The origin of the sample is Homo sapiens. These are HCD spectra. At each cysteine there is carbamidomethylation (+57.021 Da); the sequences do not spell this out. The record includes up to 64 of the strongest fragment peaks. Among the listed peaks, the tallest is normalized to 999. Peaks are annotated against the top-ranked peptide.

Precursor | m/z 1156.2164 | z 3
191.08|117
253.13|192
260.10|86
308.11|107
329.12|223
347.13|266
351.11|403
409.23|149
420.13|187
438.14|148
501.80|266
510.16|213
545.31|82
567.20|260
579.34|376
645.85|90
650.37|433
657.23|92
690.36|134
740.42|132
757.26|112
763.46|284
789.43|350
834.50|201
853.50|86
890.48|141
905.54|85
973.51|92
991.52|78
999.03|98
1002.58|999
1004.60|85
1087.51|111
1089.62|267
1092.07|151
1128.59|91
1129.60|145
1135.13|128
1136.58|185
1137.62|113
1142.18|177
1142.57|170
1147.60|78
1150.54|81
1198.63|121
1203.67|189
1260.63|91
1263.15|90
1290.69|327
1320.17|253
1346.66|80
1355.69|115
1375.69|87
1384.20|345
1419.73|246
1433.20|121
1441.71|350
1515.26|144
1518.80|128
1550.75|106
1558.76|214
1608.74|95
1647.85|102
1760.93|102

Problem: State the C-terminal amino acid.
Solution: H (histidine).

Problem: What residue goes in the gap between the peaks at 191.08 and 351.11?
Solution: A gap of 160.03 fits cysteine (C) with carbamidomethylation, residue mass 160.03.

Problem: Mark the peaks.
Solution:
m/z 253.13: y2 +PH
m/z 409.23: y3 +R
m/z 579.34: y5 +GL
m/z 650.37: y6 +A
m/z 763.46: y7 +L
m/z 834.50: y8 +A
m/z 905.54: y9 +A
m/z 1002.58: y10 +P
m/z 501.80: y10^2
m/z 1089.62: y11 +S
m/z 545.31: y11^2
m/z 1203.67: y12 +N
m/z 1290.69: y13 +S
m/z 645.85: y13^2
m/z 1419.73: y14 +E
m/z 1518.80: y15 +V
m/z 1647.85: y16 +E
m/z 1760.93: y17 +L
m/z 999.03: y19^2 +HV
m/z 1092.07: y20^2 +W
m/z 1198.63: y22^2 +NV
m/z 1263.15: y23^2 +E
m/z 1320.17: y24^2 +N
m/z 1355.69: y25^2 +A
m/z 1384.20: y26^2 +G
m/z 1441.71: y27^2 +D
m/z 1558.76: y29^2 +SF
m/z 191.08: b1 +(+43.01)-F
m/z 351.11: b2 +C
m/z 438.14: b3 +S
m/z 757.26: b6 +FDG
m/z 1375.69: y26-NH3^2
m/z 1433.20: y27-NH3^2
m/z 420.13: b3-H2O
m/z 567.20: b4-H2O
m/z 1150.54: parent-NH3^3
m/z 510.16: internal CSFD

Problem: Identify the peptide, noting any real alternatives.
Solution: (+43.01)-FCSFDGANENVWHVLEVESNSPAALAGLRPH
Posterior probability: 99%

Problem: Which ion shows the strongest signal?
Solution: Peak at m/z 1002.58, assigned y10: the last 10 residues (PAALAGLRPH), charge 1+.

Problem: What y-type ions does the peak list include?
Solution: y2, y3, y5, y6, y7, y8, y9, y10, y11, y12, y13, y14, y15, y16, y17, y19, y20, y22, y23, y24, y25, y26, y27 and y29.

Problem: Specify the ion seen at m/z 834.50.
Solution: The annotation at m/z 834.50 is y8, which stands for the last 8 residues (ALAGLRPH), charge 1+.

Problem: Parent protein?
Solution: Golgi reassembly-stacking protein 2 (GORASP2, Q9H8Y8), residues 102 to 132.